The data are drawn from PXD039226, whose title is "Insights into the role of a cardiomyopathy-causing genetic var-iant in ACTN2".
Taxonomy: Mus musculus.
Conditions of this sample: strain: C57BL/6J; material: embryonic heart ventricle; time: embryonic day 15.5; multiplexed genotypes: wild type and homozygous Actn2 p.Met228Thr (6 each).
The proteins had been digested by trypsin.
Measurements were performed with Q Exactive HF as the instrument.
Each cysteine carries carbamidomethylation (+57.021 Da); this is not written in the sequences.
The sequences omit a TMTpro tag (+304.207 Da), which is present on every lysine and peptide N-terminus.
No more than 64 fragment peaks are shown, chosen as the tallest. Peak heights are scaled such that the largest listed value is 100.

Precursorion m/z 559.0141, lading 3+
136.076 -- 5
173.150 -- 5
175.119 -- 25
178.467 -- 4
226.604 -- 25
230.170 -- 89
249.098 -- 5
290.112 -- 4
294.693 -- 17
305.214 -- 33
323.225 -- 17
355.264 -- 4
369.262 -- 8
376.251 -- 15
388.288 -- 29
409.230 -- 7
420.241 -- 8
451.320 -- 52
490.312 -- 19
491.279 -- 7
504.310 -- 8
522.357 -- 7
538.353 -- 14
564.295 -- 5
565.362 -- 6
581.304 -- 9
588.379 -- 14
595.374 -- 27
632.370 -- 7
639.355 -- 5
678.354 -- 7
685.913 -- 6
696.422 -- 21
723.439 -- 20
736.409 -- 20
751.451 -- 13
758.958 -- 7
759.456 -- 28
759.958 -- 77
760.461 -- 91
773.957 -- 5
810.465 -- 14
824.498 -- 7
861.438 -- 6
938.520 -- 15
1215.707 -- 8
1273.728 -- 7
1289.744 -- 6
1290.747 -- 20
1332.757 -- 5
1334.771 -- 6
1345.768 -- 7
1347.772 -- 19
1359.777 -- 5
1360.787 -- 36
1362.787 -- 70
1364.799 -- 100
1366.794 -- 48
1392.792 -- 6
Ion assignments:
m/z 451.32: y1
m/z 305.21: tag ion
m/z 595.37: y3
m/z 696.42: y4
m/z 490.31: b3^2
m/z 938.52: y6
m/z 538.35: y2
m/z 810.47: y5
m/z 369.26: b1^2
What it could be:
- KQNTGSK	90%
Modifications: only the fixed ones
Molecular formula: C54[13C]21H130N14[15N]6O21
Theoretical neutral mass: 1674.0246 Da
Explained intensity: 18%
Bond coverage: 6 of 6
Precursor neutral mass: 1674.020 Da